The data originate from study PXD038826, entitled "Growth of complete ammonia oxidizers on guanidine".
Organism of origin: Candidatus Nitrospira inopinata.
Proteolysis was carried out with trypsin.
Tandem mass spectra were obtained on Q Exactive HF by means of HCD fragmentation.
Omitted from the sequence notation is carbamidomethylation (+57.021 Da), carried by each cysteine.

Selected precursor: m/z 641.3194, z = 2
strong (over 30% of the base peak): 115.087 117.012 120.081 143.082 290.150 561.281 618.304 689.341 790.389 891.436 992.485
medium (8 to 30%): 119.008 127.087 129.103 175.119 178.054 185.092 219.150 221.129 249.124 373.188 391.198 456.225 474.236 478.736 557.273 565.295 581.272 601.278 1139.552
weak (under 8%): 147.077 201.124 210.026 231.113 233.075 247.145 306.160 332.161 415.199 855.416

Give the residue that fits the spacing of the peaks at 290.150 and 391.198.
Peak-to-peak difference 101.048; matches threonine (T), residue mass 101.048.

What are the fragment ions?
- 175.119: y1 +R
- 306.160: y2 +M
- 561.281: y5 +PGT
- 618.304: y6 +G
- 689.341: y7 +A
- 790.389: y8 +T
- 891.436: y9 +T
- 992.485: y10 +T
- 1139.552: y11 +F
- 143.082: b1 +[+43.0058]-V
- 290.150: b2 +F
- 391.198: b3 +T
- 601.278: y6-NH3
- 373.188: b3-H2O
- 474.236: b4-H2O
- 115.087: a1
- 221.129: FT-CO internal
- 231.113: FT-H2O internal
- 249.124: FT internal
- 120.081: F immonium

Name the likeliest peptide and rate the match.
1) [+43.0058]-VFTTTAGPGTMR | 85%